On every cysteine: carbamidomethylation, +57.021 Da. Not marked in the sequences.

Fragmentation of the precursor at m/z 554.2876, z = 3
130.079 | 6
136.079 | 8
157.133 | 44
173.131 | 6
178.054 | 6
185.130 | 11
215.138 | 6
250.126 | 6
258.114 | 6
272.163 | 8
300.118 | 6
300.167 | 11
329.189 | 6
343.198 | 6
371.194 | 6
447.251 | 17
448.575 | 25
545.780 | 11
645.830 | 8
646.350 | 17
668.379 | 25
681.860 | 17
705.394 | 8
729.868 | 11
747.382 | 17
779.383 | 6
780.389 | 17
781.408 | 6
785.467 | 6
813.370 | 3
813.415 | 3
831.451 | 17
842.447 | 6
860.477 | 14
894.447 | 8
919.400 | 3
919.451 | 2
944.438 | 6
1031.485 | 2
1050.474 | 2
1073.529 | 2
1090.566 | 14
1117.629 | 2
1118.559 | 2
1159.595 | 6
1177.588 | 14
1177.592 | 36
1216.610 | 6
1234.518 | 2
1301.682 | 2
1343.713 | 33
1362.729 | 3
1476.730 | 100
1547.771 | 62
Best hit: LADALSTEIYHKGDK
Conf.: secure
Alternative assignments: none
Modified residues: none; Molecular formula: C73H117N19O25; Calculated monoisotopic mass: 1659.8468 Da; Share of listed intensity explained: 57%; Order taken from the database: D3-A4, T7-E8, Y10-H11, K12-K15
Explained peaks: 447.25 [y(4)]; 747.38 [y(6)]; 860.48 [y(7)]; 1090.57 [y(9)]; 545.78 [y(9)^2+]; 1177.59 [y(10)]; 645.83 [y(11)^2+]; 1476.73 [y(13)]; 1547.77 [y(14)]; 185.13 [b(2)]; 371.19 [b(4)]; 842.45 [y(7)-H2O]; 1073.53 [y(9)-NH3]; 1159.60 [y(10)-H2O]; 1343.71 [y(12)-H2O]; 729.87 [y(13)-H2O^2+]; 157.13 [a(2)]; 272.16 [a(3)]; 343.20 [a(4)]

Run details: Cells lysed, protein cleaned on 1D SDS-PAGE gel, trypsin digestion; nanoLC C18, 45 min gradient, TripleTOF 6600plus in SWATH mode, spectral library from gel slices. Digestion protease: trypsin. The mass spectrometer was TripleTOF 6600+.